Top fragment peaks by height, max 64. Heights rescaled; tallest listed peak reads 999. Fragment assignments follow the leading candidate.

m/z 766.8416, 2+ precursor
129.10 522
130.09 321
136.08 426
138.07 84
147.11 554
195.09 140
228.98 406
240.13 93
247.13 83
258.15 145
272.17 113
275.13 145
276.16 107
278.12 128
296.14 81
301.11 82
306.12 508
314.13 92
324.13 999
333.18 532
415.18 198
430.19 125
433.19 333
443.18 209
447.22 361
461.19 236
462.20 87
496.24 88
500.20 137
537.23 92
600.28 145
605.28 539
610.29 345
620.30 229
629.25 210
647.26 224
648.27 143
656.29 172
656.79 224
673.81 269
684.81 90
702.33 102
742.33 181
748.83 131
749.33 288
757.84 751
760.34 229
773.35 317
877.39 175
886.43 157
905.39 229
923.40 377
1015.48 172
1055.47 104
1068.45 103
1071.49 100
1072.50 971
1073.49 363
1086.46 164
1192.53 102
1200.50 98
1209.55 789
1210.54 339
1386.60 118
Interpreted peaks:
147.11	y1 +K
276.16	y2 +E
333.18	y3 +G
447.22	y4 +N
610.29	y5 +Y
773.35	y6 +Y
886.43	y7 +I
1015.48	y8 +E
1072.50	y9 +G
1209.55	y10 +H
605.28	y10++
673.81	y11++ +H
324.13	b3 +EGH
461.19	b4 +H
647.26	b6 +GE
760.34	b7 +I
923.40	b8 +Y
462.20	b8++
1086.46	b9 +Y
1200.50	b10 +N
129.10	y1-H2O
130.09	y1-NH3
258.15	y2-H2O
430.19	y4-NH3
1055.47	y9-NH3
1192.53	y10-NH3
1386.60	y12-NH3
306.12	b3-H2O
443.18	b4-H2O
500.20	b5-H2O
629.25	b6-H2O
742.33	b7-H2O
905.39	b8-H2O
1068.45	b9-H2O
296.14	a3
433.19	a4
757.84	parent-H2O++
195.09	internal GH
247.13	internal HH-CO
275.13	internal HH
301.11	internal NGE
136.08	imm Y
Leading candidate: EGHHGEIYYNGEK (secure, 99%)
Modifications: none
Theoretical neutral mass: 1531.6692 Da
Matched intensity: 77%
Backbone bonds with an ion: 11 of 12
Stretches of unproven order: E1-G2

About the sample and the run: Recorded for this sample: organism: Metallosphaera javensis; material: whole cells; treatment: none (host monoculture). The digesting enzyme was trypsin. Data were collected with HCD fragmentation on Orbitrap Exploris 480.